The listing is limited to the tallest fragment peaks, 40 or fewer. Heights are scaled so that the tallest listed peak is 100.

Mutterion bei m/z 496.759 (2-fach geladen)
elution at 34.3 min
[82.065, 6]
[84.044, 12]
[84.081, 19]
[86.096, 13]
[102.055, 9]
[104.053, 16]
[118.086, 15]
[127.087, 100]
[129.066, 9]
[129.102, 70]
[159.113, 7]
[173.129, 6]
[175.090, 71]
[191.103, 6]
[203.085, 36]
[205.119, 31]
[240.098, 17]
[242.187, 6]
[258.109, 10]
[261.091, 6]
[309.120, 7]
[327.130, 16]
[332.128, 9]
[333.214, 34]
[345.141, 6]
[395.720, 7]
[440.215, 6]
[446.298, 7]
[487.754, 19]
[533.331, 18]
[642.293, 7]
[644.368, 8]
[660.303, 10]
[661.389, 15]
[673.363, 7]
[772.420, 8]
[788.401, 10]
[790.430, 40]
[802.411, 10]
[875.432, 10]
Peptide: AMEQSIKSV (confidence 99%)
Calculated mass: 991.5008 Da
Intensity explained: 68%
Cleavages seen: 7 of 8
From protein: Poly(U)-binding-splicing factor PUF60 (PUF60, Q9UHX1)
Residues: 74-82
Taxon: Homo sapiens
Observed mass: 991.503 Da
Identified fragments: 84.044 = Imm-E-H2O | 84.081 = Imm-K-NH3 | 86.096 = Imm-L/I | 102.055 = Imm-E | 104.053 = Imm-M | 118.086 = y1 | 175.090 = a2 | 203.085 = b2 | 205.119 = y2 | 240.098 = internal EQ-H2O | 242.187 = internal IK | 258.109 = internal EQ | 261.091 = internal ME | 327.130 = internal EQS-H2O | 332.128 = b3 | 333.214 = y3 | 345.141 = internal EQS | 395.720 = y7²⁺ | 446.298 = y4 | 487.754 = prec-H2O²⁺ | 533.331 = y5 | 642.293 = b6-H2O | 644.368 = y6-NH3 | 660.303 = b6 | 661.389 = y6 | 772.420 = y7-H2O | 788.401 = b7 | 790.430 = y7 | 875.432 = b8

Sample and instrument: Species: Homo sapiens. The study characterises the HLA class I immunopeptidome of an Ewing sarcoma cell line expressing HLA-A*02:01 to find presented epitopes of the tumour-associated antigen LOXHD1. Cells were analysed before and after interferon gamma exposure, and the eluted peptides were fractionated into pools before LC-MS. Recorded for this sample: run type: fraction series; strain: SK-N-MC expressing HLA-A*02:01; material: cells; health: Ewing sarcoma; treatment: interferon gamma; dose: 100 IU/mL; time: 24 h; extract: HLA class I peptides (bb7.2 immunoprecipitation); fraction: 2. There was no protease digestion in this experiment. Note that the data were acquired on Orbitrap Fusion with HCD fragmentation.